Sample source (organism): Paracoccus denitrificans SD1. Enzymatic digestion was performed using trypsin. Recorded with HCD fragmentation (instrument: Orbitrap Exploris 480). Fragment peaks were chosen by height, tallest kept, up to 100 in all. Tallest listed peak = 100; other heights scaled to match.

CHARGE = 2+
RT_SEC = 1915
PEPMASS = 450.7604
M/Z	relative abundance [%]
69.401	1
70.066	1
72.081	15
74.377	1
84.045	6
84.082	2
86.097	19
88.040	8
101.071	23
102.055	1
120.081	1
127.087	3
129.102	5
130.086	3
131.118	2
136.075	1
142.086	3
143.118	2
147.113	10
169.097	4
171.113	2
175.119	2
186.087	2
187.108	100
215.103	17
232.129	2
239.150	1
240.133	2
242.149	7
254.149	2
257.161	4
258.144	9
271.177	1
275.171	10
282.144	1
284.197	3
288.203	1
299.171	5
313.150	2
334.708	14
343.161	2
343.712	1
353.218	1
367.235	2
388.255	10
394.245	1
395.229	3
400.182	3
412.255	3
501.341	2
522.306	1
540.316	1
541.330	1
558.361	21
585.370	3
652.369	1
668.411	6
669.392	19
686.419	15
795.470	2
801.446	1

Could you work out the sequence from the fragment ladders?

In neutral form, the 2+ precursor at m/z 450.7604 has a mass of 899.506 Da.

y ladder (C-terminus first), start = water + proton (19.018):
y1 147.113: +128.095 = K
y2 275.171: +128.058 = Q
y3 388.255: +113.084 = L/I
y4 501.341: +113.086 = L/I
y5 558.361: +57.020 = G
y6 686.419: +128.058 = Q
The last y ion falls 214.09 short of MH+, which corresponds to a gap consistent with D + V

b-ion series, N-terminus onward, starting at 1.007 (a proton):
b2 215.103: +214.096 = a gap consistent with D + V
b3 343.161: +128.058 = Q
b4 400.182: +57.021 = G

So far the sequence reads <214.096>QGLLQK, with masses in place of the unread parts. Any L could be I.

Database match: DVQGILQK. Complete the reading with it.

DV accounts for the 214.096 gap (calc. 214.095).
Total: 899.508 Da calculated, 899.506 Da from the precursor.

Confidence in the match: 0.99
Fragment matches: 147.113 [y1], 275.171 [y2], 388.255 [y3], 501.341 [y4], 558.361 [y5], 686.419 [y6], 343.712 [y6²⁺], 215.103 [b2], 343.161 [b3], 400.182 [b4], 129.102 [y1-H2O], 130.086 [y1-NH3], 257.161 [y2-H2O], 258.144 [y2-NH3], 541.330 [y5-NH3], 669.392 [y6-NH3], 88.040 [a1], 187.108 [a2], 143.118 [internal-GI-CO], 171.113 [internal-GI], 186.087 [internal-QG], 242.149 [internal-LQ], 284.197 [internal-GIL], 299.171 [internal-QGI], 412.255 [internal-QGIL], 72.081 [V immonium], 84.045 [Q-NH3 immonium], 84.082 [K-NH3 immonium], 86.097 [L/I immonium], 101.071 [Q immonium]